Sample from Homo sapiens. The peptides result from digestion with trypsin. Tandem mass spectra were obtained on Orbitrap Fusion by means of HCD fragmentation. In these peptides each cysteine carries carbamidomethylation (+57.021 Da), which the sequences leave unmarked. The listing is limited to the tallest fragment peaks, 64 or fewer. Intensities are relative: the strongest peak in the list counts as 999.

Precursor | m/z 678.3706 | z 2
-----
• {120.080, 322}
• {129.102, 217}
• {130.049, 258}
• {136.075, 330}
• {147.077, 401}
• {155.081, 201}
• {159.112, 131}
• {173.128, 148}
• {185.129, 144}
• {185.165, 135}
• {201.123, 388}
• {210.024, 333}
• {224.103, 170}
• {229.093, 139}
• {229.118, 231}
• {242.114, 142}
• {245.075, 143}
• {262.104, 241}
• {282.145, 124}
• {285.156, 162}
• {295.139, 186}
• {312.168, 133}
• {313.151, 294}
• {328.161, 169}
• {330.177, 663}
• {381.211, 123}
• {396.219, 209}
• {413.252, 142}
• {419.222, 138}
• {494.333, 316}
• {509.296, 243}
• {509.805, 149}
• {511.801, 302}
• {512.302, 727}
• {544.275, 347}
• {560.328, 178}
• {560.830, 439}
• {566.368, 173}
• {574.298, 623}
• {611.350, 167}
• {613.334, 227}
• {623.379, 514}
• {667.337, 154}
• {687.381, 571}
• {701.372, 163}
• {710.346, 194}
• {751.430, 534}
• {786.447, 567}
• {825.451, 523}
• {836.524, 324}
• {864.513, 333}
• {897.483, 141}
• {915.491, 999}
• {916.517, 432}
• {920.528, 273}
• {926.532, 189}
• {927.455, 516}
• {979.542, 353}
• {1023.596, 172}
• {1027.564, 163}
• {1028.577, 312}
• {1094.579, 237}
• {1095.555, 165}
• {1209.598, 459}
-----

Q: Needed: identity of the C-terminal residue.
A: Arginine, written R.

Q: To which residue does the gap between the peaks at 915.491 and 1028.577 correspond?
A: Measured gap 113.086 versus residue mass 113.084: a match to leucine or isoleucine (L/I).

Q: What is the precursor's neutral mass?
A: With 1.00728 as the proton mass, (m/z − 1.00728) × 2 = 1354.727 Da.

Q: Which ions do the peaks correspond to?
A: 185.129 y1 | 574.298 y5 | 687.381 y6 | 786.447 y7 | 915.491 y8 | 1028.577 y9 | 328.161 b4 | 897.483 y8-H2O | 129.102 a2 | 229.093 int. GGN | 285.156 int. GNI | 120.080 immonium F

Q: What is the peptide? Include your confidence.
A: VGGNIEVLGFNAR[+10.0083]
Estimated confidence: almost certain
Not ruled out: nothing close